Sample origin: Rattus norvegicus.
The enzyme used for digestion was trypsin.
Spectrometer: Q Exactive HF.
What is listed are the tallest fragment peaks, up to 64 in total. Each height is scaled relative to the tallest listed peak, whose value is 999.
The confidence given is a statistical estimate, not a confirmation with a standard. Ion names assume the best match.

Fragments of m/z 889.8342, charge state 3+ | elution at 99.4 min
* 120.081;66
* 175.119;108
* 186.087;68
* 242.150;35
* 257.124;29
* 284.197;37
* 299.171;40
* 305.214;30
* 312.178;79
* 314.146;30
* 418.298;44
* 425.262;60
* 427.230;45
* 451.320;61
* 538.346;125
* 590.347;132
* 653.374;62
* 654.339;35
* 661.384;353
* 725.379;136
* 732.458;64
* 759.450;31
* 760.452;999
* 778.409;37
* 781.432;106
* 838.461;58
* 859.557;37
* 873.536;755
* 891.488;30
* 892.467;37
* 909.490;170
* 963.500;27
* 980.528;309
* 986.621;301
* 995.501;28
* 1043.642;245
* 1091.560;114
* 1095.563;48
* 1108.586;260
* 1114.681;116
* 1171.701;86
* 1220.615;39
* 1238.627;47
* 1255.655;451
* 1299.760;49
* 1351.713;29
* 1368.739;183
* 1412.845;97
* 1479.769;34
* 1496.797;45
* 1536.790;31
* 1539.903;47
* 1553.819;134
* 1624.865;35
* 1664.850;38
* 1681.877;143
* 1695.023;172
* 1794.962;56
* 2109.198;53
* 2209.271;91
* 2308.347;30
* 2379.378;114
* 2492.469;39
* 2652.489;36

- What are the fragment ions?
  175.119 y1 +R | 312.178 y2 +H | 425.262 y3 +L | 538.346 y4 +L | 653.374 y5 +D | 781.432 y6 +Q | 909.490 y7 +Q | 980.528 y8 +A | 1108.586 y9 +Q | 1255.655 y10 +F | 1368.739 y11 +L | 1496.797 y12 +Q | 1553.819 y13 +G | 1624.865 y14 +A | 1681.877 y15 +G | 1794.962 y16 +L | 418.298 b1 +(tmtpro)-L | 590.347 b3 +GD | 661.384 b4 +A | 760.452 b5 +V | 873.536 b6 +I | 986.621 b7 +L | 1043.642 b8 +G | 1114.681 b9 +A | 1171.701 b10 +G | 1299.760 b11 +Q | 1412.845 b12 +L | 891.488 y7-H2O | 892.467 y7-NH3 | 963.500 y8-NH3 | 1091.560 y9-NH3 | 1238.627 y10-NH3 | 1351.713 y11-NH3 | 1479.769 y12-NH3 | 1536.790 y13-NH3 | 1664.850 y15-NH3 | 732.458 a5 | 186.087 int GQ | 242.150 int QL | 257.124 int QQ | 284.197 int AVI | 299.171 int GQL | 314.146 int GAGQ | 120.081 immonium F | 305.214 tag ion

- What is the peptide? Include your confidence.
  {"(tmtpro)-LGDAVILGAGQLFQAQQDLLHR": 0.99}

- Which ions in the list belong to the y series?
  y1, y2, y3, y4, y5, y6, y7, y8, y9, y10, y11, y12, y13, y14, y15 and y16.

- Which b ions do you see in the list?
  b1, b3, b4, b5, b6, b7, b8, b9, b10, b11 and b12.

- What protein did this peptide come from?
  Nucleoporin 160 (Nup160, D3ZBL6), residues 714 to 735.